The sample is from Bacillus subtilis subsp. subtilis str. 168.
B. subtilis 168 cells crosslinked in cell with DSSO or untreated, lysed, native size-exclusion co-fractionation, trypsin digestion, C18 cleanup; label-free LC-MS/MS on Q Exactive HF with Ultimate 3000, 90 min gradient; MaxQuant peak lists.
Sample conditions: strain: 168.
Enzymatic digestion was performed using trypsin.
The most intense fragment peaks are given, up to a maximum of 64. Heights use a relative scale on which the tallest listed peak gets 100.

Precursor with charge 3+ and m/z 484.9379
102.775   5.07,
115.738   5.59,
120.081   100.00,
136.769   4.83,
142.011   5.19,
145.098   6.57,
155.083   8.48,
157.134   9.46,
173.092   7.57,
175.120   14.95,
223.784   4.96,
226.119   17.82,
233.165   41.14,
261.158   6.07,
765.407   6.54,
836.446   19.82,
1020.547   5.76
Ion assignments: [(120.08, "F immonium"), (145.10, "internal-AT-CO"), (155.08, "internal-AT-H2O"), (173.09, "internal-AT"), (175.12, "y1"), (233.17, "a2"), (261.16, "b2"), (765.41, "y5"), (836.45, "y6")]
Putative IDs: {"FLATALAEFWKR": 0.90}
Elemental formula: C71H105N17O16
Cleavages seen: 4 of 11
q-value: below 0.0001
Source protein: RsbT co-antagonist protein RsbRA (rsbRA, P42409)
Species: Bacillus subtilis
Measured neutral mass: 1451.792 Da
Stretches of unproven order: F1-L2, A3-L6, E8-K11